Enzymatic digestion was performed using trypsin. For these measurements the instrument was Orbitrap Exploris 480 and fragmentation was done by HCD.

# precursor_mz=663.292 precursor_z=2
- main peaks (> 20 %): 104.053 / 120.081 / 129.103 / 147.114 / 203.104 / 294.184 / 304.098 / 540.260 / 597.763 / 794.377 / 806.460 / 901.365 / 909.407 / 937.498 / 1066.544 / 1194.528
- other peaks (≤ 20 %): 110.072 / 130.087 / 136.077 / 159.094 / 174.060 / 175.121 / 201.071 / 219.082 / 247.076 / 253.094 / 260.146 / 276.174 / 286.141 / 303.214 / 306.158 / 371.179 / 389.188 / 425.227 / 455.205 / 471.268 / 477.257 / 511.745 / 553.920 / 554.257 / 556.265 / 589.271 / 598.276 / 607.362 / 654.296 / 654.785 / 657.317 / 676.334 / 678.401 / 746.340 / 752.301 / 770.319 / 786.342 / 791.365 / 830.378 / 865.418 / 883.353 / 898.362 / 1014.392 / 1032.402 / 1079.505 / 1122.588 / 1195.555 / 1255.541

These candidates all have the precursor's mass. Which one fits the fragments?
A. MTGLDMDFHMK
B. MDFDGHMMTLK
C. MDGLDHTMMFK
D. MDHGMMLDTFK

C

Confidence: almost certain
Annotated peaks:
m/z 147.114: y1
m/z 294.184: y2
m/z 425.227: y3
m/z 556.265: y4
m/z 657.317: y5
m/z 794.377: y6
m/z 909.407: y7
m/z 455.205: y7²⁺
m/z 511.745: y8²⁺
m/z 1079.505: y9
m/z 540.260: y9²⁺
m/z 1194.528: y10
m/z 597.763: y10²⁺
m/z 247.076: b2
m/z 304.098: b3
m/z 770.319: b7
m/z 901.365: b8
m/z 1032.402: b9
m/z 129.103: y1-H2O
m/z 130.087: y1-NH3
m/z 276.174: y2-H2O
m/z 752.301: b7-H2O
m/z 883.353: b8-H2O
m/z 1014.392: b9-H2O
m/z 219.082: a2
m/z 654.296: precursor-H2O²⁺
m/z 654.785: precursor-NH3²⁺
m/z 253.094: int DH
m/z 286.141: int DGL
m/z 104.053: imm. M
m/z 110.072: imm. H
m/z 120.081: imm. F